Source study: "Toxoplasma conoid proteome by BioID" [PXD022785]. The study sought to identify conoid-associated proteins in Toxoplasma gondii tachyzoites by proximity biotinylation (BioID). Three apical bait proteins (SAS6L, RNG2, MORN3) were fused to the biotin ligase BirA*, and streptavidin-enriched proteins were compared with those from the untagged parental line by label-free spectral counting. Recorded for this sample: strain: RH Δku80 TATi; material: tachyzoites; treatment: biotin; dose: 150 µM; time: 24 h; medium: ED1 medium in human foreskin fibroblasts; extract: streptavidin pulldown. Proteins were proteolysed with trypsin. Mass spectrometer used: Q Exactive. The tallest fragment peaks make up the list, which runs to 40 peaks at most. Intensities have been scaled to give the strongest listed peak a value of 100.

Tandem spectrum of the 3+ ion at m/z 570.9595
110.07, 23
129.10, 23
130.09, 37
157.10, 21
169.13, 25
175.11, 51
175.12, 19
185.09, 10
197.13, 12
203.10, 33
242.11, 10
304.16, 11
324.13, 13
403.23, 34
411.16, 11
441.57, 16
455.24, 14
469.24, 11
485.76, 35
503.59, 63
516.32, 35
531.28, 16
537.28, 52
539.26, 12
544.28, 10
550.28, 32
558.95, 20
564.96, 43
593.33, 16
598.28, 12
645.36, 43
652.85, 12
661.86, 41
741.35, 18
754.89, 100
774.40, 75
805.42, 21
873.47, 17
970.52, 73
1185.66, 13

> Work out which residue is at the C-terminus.
R, arginine.

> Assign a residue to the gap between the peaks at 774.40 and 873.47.
Here the gap is 99.07, a match for valine (V) with its residue mass of 99.07.

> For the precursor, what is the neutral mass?
1709.857 Da; that is (m/z − 1.00728) times 3.

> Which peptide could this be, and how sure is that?
TTGEHSKPVEELVER
Confidence: 99%
Could also be: none close

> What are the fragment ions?
| m/z | ion |
|---|---|
| 110.07 | Imm-H |
| 169.13 | internal-PV-CO |
| 175.11 | a(2) |
| 185.09 | b(2)-H2O |
| 197.13 | internal-PV |
| 203.10 | b(2) |
| 242.11 | b(3)-H2O |
| 304.16 | y(2) |
| 324.13 | internal-GEH |
| 403.23 | y(3) |
| 411.16 | internal-GEHS |
| 469.24 | b(9) 2+ |
| 485.76 | y(8) 2+ |
| 503.59 | y(13) 3+ |
| 516.32 | y(4) |
| 537.28 | y(14) 3+ |
| 564.96 | p-H2O 3+ |
| 593.33 | y(10) 2+ |
| 598.28 | b(11) 2+ |
| 645.36 | y(5) |
| 652.85 | y(11)-H2O 2+ |
| 661.86 | y(11) 2+ |
| 741.35 | b(7) |
| 754.89 | y(13) 2+ |
| 774.40 | y(6) |
| 805.42 | y(14) 2+ |
| 873.47 | y(7) |
| 970.52 | y(8) |
| 1185.66 | y(10) |